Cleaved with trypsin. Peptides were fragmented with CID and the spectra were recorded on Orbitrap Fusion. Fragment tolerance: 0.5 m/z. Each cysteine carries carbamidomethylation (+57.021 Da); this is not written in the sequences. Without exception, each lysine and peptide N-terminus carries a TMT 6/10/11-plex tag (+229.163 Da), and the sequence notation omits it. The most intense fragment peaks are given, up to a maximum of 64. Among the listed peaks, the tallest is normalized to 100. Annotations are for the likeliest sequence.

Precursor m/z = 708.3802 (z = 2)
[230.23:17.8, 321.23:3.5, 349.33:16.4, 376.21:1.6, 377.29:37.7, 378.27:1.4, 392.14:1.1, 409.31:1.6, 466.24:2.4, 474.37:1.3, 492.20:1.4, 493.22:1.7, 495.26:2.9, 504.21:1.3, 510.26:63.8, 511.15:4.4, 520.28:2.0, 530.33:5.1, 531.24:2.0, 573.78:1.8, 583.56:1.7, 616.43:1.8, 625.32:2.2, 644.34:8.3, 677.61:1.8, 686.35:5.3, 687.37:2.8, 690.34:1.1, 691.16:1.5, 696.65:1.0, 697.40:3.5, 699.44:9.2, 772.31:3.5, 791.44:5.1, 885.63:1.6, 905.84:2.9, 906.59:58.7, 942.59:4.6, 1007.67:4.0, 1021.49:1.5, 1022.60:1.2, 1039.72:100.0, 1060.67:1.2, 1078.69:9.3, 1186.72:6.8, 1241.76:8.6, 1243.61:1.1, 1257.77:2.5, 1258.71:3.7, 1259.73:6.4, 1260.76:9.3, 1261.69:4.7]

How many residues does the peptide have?
It contains 10 residues.

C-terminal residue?
Arginine [R].

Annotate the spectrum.
ion	m/z
y(2)-NH3	321.23
a(1)	349.33
b(1)	377.29
b(1) M+1	378.27
y(3)	409.31
b(2)	474.37
y(4)	510.26
y(4) M+1	511.15
y(9) 2+	520.28
y(5)	625.32
b(4)	644.34
p-H2O 2+	699.44
y(6)	772.31
b(5)	791.44
b(6)	906.59
y(8)	942.59
b(7)	1007.67
y(9)	1039.72
b(8)-H2O	1060.67
b(8)	1078.69
b(9)	1241.76

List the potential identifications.
FPGLFDTAYR, very high, 99%

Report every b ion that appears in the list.
b1, b2, b4, b5, b6, b7, b8 and b9.

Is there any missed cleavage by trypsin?
None.